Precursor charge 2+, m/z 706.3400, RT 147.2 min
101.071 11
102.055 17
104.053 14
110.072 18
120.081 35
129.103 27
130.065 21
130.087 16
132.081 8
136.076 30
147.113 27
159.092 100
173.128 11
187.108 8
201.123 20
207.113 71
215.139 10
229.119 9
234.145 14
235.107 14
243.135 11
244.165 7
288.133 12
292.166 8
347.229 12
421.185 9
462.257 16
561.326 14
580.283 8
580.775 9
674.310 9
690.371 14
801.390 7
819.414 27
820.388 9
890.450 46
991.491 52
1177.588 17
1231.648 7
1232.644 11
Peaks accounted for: 159.092 [W immonium]; 207.113 [a2]; 991.491 [y9]; 890.450 [y8]; 120.081 [F immonium]; 819.414 [y7]; 129.103 [y1-H2O]; 147.113 [y1]; 201.123 [LS internal]; 1177.588 [y10]; 102.055 [E immonium]; 130.087 [y1-NH3]; 462.257 [y4]; 234.145 [y2]; 690.371 [y6]; 235.107 [b2]; 561.326 [y5]; 347.229 [y3]; 288.133 [WT internal]; 173.128 [LS-CO internal]; 421.185 [b3]; 580.775 [y10-NH3^2]; 229.119 [EV internal]; 580.283 [y10-H2O^2]; 801.390 [y7-H2O]
Putative IDs: {"SFWTAEEVDLSK": "99%"}
Modified residues: none; Precursor mass error: -0.9 ppm

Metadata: Organism: Homo sapiens. Conditions of this sample: material: colorectal tissue, microdissected cells (FFPE); clinical group: cancer. Fragmented by HCD.